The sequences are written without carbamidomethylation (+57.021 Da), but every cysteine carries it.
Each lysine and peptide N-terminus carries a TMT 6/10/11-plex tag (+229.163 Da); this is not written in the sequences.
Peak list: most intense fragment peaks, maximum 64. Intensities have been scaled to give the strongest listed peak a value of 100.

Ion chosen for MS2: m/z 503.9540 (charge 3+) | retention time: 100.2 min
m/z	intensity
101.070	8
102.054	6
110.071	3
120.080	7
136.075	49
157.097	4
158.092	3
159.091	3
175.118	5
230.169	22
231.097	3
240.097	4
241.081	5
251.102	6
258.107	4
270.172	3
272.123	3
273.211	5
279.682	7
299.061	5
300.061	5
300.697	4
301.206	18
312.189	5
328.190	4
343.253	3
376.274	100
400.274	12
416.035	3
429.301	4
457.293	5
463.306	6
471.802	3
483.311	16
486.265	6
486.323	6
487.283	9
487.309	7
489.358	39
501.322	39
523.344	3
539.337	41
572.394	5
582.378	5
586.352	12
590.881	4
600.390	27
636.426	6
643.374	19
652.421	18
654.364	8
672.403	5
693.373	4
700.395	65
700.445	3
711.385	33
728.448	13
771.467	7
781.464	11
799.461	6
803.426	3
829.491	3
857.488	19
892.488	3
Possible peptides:
1) AWVGGVGDYK, 99%
Modifications: only the fixed ones
Precursor error: +0.6 ppm
Explained intensity: 54%
Bond coverage: 9 of 9
From protein: Branched-chain-amino-acid aminotransferase (BCAT2, A0ABI8AA92)
Taxon: Felis catus
Observed mass: 1508.840 Da
Order not shown by the fragments: none
Fragment matches:
376.27  y1
700.40  b5
136.08  imm Y
539.34  y2
711.39  y4
230.17  whole tag
643.37  b4
301.21  b1
586.35  b3
487.28  b2
654.36  y3
771.47  a6
799.46  b6
273.21  a1
672.40  a5
693.37  y4-H2O
157.10  internal-VG
159.09  imm W
272.12  internal-VGD
270.17  y2++

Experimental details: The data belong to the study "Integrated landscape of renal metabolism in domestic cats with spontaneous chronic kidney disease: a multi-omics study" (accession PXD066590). The sample was taken from Felis catus. Sample conditions: material: kidney cortex. Proteins were proteolysed with trypsin. Acquired on Orbitrap Fusion Lumos.